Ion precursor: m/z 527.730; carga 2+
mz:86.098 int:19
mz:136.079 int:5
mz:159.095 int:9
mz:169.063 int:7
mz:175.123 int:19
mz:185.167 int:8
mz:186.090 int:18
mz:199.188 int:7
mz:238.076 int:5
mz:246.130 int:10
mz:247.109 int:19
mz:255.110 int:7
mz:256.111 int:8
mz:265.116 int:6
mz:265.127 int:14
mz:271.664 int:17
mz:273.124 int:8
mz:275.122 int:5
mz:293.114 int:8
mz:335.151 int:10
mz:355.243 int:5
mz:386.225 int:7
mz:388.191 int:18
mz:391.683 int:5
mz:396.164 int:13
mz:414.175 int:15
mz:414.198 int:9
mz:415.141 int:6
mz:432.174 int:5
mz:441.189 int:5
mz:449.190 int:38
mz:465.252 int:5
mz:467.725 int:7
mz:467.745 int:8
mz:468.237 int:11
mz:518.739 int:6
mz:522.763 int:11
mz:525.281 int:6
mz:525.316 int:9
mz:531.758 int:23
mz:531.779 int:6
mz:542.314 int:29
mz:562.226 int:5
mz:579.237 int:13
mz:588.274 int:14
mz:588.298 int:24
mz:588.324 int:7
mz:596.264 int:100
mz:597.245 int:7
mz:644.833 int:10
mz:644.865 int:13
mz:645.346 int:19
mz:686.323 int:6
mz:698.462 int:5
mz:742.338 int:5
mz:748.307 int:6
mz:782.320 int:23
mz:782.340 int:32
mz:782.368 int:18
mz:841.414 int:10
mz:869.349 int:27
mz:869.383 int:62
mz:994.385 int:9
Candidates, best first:
1. ANSWFNC(cam)R | 99%
Formula: C45H63N15O13S
Theoretical neutral mass: 1053.4450 Da
Backbone bonds with an ion: 6 of 7
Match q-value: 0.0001
Residues the ladder does not order: A1-N2
Explained peaks: y4+ = 596.264, y6+ = 869.383, y3+ = 449.190, y5+ = 782.340, y1+ = 175.123, b2+ = 186.090, y4-NH3+ = 579.237, y2+ = 335.151, imm. W = 159.095, b3+ = 273.124, b2-NH3+ = 169.063, b3-H2O+ = 255.110, y3-NH3+ = 432.174, y5++ = 391.683, b4-H2O+ = 441.189

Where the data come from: The sample analysed here came from Homo sapiens. The protein sample was treated with trypsin for digestion. Note that the instrument was TripleTOF 5600.